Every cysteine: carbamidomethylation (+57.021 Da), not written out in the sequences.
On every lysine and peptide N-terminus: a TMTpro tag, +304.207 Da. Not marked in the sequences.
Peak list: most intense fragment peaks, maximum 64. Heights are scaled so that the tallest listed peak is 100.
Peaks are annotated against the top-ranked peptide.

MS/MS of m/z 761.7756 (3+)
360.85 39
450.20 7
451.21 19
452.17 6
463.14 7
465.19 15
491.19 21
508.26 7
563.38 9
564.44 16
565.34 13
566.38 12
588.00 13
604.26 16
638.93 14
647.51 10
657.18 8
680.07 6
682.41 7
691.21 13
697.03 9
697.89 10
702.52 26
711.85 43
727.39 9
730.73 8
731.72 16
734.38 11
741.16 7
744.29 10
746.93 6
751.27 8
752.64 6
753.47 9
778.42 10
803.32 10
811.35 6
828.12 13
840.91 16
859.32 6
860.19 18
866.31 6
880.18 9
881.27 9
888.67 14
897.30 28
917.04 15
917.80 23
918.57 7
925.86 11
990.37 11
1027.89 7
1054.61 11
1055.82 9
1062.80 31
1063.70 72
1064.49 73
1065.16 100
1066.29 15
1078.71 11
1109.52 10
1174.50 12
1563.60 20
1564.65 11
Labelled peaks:
360.85 → y3²⁺
897.30 → y12²⁺
702.52 → y9²⁺
491.19 → b1
1563.60 → b10
451.21 → y1
604.26 → b2
840.91 → y11²⁺
917.04 → b12²⁺
588.00 → y7²⁺
1174.50 → y7
1564.65 → b10 13C
1109.52 → b6
751.27 → b3
463.14 → a1
452.17 → y1 13C
Likeliest peptide: WIFETQPLEDIRK 0.80

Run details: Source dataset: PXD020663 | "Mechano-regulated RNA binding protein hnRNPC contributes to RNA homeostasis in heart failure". The sample was sourced from Homo sapiens. Proteins were proteolysed with trypsin. Mass spectrometer: Orbitrap Fusion Lumos. Fragmentation method: CID. MS2 resolution: low (0.5 m/z tolerance).